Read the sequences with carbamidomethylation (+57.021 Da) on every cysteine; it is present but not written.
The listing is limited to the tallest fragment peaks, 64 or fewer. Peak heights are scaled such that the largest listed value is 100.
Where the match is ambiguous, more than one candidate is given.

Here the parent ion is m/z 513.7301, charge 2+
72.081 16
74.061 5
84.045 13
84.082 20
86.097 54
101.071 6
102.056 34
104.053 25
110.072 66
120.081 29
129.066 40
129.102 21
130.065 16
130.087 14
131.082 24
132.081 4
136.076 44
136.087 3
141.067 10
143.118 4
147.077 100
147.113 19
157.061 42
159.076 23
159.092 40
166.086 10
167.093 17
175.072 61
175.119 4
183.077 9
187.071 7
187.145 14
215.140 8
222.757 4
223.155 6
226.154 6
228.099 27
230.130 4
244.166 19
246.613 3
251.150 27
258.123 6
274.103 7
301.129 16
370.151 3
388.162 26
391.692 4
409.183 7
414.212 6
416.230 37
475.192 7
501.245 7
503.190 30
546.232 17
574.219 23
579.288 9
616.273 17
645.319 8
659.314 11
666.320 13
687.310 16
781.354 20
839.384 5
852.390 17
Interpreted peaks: {"166.086": "y1 +F", "416.230": "y3 +HL", "579.288": "y4 +Y", "666.320": "y5 +S", "781.354": "y6 +D", "852.390": "y7 +A", "175.072": "b2 +SS", "157.061": "b2-H2O", "228.099": "b3-H2O", "147.077": "a2", "131.082": "internal SA-CO", "141.067": "internal SA-H2O", "159.076": "internal SA", "187.071": "internal AD", "223.155": "internal HL-CO", "251.150": "internal HL", "274.103": "internal SAD", "301.129": "internal YH", "370.151": "internal SYH-H2O", "388.162": "internal SYH", "414.212": "internal YHL", "501.245": "internal SYHL", "503.190": "internal DSYH", "86.097": "L/I immonium", "110.072": "H immonium", "120.081": "F immonium", "136.076": "Y immonium"}
Top hit: SSADSYHLF 99%
Modified residues: none; Calculated monoisotopic mass: 1025.4454 Da; Mass error: +0.2 ppm; Explained intensity: 60%; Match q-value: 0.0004; Source protein: Biotin carboxylase (SMACR_09567, A0A8S8ZG96); Taxon: Sordaria macrospora; Measured neutral mass: 1025.446 Da

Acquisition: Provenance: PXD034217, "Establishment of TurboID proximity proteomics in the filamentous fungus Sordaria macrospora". The specimen is from Sordaria macrospora. Sample conditions: material: mycelium; medium: Sordaria Westergaard's medium with 50 nM biotin and 40 mg/L arginine; time: 4 days growth; treatment: biotin boost 10 µM, 30 min; extract: biotin affinity purification (Strep-Tactin). Digest: trypsin. MS/MS acquired on Q Exactive HF. Peaks come from MaxQuant's processed lists, in which most multiply charged fragments are given as 1+.